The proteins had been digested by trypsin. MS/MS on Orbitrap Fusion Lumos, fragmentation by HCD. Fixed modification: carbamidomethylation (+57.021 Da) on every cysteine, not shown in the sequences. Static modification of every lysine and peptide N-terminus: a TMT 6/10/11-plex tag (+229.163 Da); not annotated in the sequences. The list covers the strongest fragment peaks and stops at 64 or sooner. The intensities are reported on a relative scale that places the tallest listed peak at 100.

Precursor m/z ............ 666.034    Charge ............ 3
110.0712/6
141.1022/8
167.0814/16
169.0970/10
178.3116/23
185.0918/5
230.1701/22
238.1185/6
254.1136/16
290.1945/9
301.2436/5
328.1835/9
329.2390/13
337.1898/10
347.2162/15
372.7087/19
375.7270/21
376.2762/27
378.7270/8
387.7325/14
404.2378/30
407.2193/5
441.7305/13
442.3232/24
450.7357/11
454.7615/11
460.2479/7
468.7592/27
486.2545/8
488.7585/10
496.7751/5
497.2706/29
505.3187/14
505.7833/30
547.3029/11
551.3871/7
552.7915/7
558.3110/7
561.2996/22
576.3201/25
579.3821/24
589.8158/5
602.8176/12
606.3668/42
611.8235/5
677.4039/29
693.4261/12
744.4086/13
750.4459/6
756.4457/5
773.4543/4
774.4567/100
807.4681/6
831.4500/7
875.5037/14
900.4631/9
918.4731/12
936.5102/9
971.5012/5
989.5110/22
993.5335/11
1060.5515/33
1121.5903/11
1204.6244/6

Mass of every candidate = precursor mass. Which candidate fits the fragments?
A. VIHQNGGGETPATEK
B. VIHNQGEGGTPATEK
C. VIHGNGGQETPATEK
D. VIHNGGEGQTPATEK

D

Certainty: 99%
Peak annotations:
ion	m/z
y_1	376.2762
y_2	505.3187
y_3	606.3668
y_4	677.4039
y_5	774.4567
y_5^2	387.7325
y_6	875.5037
b_1	329.2390
b_2	442.3232
b_3	579.3821
b_3^2	290.1945
b_4	693.4261
b_4^2	347.2162
b_5	750.4459
b_5^2	375.7270
b_6	807.4681
b_6^2	404.2378
b_7	936.5102
b_7^2	468.7592
b_8	993.5335
b_8^2	497.2706
b_9	1121.5903
b_9^2	561.2996
b_10^2	611.8235
y_5-H2O	756.4457
y_5-H2O^2	378.7270
b_7-NH3^2	460.2479
b_8-NH3^2	488.7585
b_9-NH3^2	552.7915
b_10-H2O	1204.6244
b_10-H2O^2	602.8176
a_1	301.2436
a_3	551.3871
int. PA-CO	141.1022
int. PA	169.0970
immonium H	110.0712
tag ion	230.1701